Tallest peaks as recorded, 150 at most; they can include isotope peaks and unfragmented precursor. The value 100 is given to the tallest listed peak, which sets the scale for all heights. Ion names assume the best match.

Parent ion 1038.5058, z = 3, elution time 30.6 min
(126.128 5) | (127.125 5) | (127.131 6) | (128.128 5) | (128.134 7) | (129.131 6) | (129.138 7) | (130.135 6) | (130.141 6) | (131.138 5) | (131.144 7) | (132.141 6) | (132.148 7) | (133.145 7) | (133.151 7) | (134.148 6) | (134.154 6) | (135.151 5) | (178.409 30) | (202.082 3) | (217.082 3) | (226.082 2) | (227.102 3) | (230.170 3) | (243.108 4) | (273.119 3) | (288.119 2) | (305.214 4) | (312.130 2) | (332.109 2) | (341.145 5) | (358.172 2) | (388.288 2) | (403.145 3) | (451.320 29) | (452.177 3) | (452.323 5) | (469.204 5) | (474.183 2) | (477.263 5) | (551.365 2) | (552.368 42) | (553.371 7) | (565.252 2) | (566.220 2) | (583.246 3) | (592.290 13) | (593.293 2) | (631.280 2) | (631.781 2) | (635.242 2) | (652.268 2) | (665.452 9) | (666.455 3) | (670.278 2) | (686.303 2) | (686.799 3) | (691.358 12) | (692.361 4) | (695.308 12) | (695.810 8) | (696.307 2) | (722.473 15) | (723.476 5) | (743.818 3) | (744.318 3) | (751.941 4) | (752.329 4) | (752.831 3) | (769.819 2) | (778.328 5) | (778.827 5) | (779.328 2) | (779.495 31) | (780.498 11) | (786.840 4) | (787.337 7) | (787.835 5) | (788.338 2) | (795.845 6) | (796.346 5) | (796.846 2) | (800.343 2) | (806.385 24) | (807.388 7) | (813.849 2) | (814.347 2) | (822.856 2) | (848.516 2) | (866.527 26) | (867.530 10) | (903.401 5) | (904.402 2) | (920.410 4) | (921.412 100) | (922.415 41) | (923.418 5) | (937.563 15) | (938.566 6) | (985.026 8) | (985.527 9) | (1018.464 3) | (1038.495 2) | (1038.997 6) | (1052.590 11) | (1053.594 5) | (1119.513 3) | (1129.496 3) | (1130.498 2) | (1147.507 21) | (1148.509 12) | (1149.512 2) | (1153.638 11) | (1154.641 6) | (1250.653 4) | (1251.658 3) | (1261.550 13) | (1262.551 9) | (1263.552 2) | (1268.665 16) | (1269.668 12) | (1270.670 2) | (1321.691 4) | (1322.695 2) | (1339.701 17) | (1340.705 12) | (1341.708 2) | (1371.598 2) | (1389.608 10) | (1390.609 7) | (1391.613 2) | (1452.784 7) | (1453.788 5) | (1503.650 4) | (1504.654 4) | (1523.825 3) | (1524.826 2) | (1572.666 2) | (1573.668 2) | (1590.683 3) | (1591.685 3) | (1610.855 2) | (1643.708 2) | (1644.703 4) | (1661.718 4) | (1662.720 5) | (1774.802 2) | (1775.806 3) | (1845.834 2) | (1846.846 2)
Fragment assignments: [(451.320, "y1 +K(+304.21)"), (552.368, "y2 +T"), (665.452, "y3 +L"), (722.473, "y4 +G"), (779.495, "y5 +G"), (866.527, "y6 +S"), (937.563, "y7 +A"), (1052.590, "y8 +D"), (1153.638, "y9 +T"), (1268.665, "y10 +D"), (1339.701, "y11 +A"), (1452.784, "y12 +L"), (1523.825, "y13 +A"), (1610.855, "y14 +S"), (477.263, "b2 +(+304.21)-GD"), (592.290, "b3 +D"), (691.358, "b4 +V"), (806.385, "b5 +D"), (921.412, "b6 +D"), (1018.464, "b7 +P"), (1147.507, "b8 +E"), (1261.550, "b9 +N"), (1389.608, "b10 +Q"), (1503.650, "b11 +N"), (1590.683, "b12 +S"), (1661.718, "b13 +A"), (1774.802, "b14 +L"), (1845.834, "b15 +A"), (848.516, "y6-H2O"), (1250.653, "y10-H2O"), (1321.691, "y11-H2O"), (903.401, "b6-H2O"), (1129.496, "b8-H2O"), (1371.598, "b10-H2O"), (1572.666, "b12-H2O"), (1643.708, "b13-H2O"), (1644.703, "b13-NH3"), (1119.513, "a8"), (202.082, "internal-NS"), (217.082, "internal-DT"), (227.102, "internal-PE"), (243.108, "internal-NQ"), (273.119, "internal-NSA"), (288.119, "internal-ADT"), (332.109, "internal-DTD"), (341.145, "internal-PEN"), (403.145, "internal-ADTD"), (469.204, "internal-PENQ"), (583.246, "internal-PENQN"), (670.278, "internal-PENQNS"), (305.214, "intact tag"), (126.128, "reporter"), (127.125, "reporter"), (127.131, "reporter"), (128.128, "reporter"), (128.134, "reporter"), (129.131, "reporter"), (129.138, "reporter"), (130.135, "reporter"), (130.141, "reporter"), (131.138, "reporter"), (131.144, "reporter"), (132.141, "reporter"), (132.148, "reporter"), (133.145, "reporter"), (133.151, "reporter"), (134.148, "reporter"), (134.154, "reporter"), (135.151, "reporter"), (452.323, "y1 13C"), (553.371, "y2 13C"), (593.293, "b3 13C"), (666.455, "y3 13C"), (692.361, "b4 13C"), (723.476, "y4 13C"), (780.498, "y5 13C"), (807.388, "b5 13C"), (867.530, "y6 13C"), (904.402, "b6-H2O 13C"), (922.415, "b6 13C"), (923.418, "b6 13C2"), (938.566, "y7 13C"), (1053.594, "y8 13C"), (1130.498, "b8-H2O 13C"), (1148.509, "b8 13C"), (1149.512, "b8 13C2"), (1154.641, "y9 13C"), (1251.658, "y10-H2O 13C"), (1262.551, "b9 13C"), (1263.552, "b9 13C2"), (1269.668, "y10 13C"), (1270.670, "y10 13C2"), (1322.695, "y11-H2O 13C"), (1340.705, "y11 13C"), (1341.708, "y11 13C2"), (1390.609, "b10 13C"), (1391.613, "b10 13C2"), (1453.788, "y12 13C"), (1504.654, "b11 13C"), (1524.826, "y13 13C"), (1573.668, "b12-H2O 13C"), (1591.685, "b12 13C"), (1662.720, "b13 13C"), (1775.806, "b14 13C"), (1846.846, "b15 13C")]
Potential peptides:
1. (+304.21)-GDDVDDPENQNSALADTDASGGLTK(+304.21) | 99%
Calculated mass: 3112.4930 Da | Mass error: +0.8 ppm | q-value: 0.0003 | From protein: A-kinase anchor protein 12 (AKAP12, Q02952) | Protein positions: 1701-1725 | Precursor neutral mass: 3112.496 Da | Order taken from the database: G1-D2

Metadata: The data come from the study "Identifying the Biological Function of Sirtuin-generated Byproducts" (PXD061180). The specimen is from Homo sapiens. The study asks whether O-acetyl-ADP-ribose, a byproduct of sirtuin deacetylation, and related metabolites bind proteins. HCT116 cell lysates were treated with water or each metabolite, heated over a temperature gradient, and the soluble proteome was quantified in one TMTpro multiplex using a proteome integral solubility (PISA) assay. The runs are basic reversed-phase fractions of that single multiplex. Sample conditions: strain: HCT116; material: cell lysate; extract: soluble fraction after 48-58 °C heat gradient; multiplexed treatments: water control, O-acetyl-ADP-ribose, ADP-ribose, nicotinamide, NAD, AMP (1 mM each). The digestion used trypsin. Mass spectrometer: Orbitrap Fusion Lumos. Fragmentation method: HCD.